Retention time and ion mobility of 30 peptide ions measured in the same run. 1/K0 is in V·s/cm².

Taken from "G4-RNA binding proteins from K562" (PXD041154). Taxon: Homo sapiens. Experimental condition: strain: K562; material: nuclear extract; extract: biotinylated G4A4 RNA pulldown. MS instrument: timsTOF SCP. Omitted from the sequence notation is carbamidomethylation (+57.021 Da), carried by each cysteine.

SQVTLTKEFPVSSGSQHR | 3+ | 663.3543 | 17.9 min | 0.936
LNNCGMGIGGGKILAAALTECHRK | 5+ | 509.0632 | 26.5 min | 0.788
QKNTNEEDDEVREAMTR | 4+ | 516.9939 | 15.5 min | 0.818
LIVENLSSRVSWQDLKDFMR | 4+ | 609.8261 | 38.7 min | 0.829
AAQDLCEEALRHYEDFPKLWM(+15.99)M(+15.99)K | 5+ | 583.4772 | 33.9 min | 0.826
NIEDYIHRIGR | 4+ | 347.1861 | 25.6 min | 0.682
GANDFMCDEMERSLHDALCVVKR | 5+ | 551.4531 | 37.5 min | 0.811
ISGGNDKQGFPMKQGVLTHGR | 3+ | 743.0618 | 15.3 min | 0.932
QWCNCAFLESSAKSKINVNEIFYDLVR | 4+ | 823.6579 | 42.1 min | 0.988
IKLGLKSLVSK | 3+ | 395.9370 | 20.0 min | 0.736
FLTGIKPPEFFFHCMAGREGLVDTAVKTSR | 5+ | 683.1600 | 33.7 min | 0.974
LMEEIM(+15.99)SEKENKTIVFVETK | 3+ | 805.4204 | 23.5 min | 0.981
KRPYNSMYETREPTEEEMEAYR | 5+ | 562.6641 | 18.8 min | 0.858
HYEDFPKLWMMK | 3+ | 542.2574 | 30.5 min | 0.850
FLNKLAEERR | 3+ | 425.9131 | 13.4 min | 0.729
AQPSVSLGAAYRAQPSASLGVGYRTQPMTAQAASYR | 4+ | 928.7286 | 25.5 min | 1.089
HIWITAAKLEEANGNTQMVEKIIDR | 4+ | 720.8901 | 31.6 min | 0.979
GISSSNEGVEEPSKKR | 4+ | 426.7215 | 8.2 min | 0.723
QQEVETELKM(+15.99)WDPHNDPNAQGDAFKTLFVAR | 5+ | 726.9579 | 32.8 min | 1.001
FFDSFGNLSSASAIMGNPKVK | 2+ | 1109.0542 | 34.2 min | 1.242
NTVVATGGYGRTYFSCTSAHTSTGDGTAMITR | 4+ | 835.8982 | 22.7 min | 1.037
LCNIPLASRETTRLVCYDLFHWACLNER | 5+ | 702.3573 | 41.0 min | 0.938
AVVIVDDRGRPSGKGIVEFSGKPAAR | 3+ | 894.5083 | 18.1 min | 0.998
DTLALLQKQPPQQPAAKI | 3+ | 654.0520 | 25.7 min | 0.862
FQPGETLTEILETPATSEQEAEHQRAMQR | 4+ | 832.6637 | 34.0 min | 1.032
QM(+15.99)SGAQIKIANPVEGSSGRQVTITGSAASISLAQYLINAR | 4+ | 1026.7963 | 37.3 min | 1.218
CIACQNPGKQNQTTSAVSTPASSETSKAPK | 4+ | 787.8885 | 12.6 min | 0.985
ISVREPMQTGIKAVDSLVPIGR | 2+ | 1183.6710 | 33.3 min | 1.310
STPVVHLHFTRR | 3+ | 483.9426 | 14.8 min | 0.749
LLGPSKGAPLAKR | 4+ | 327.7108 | 11.8 min | 0.716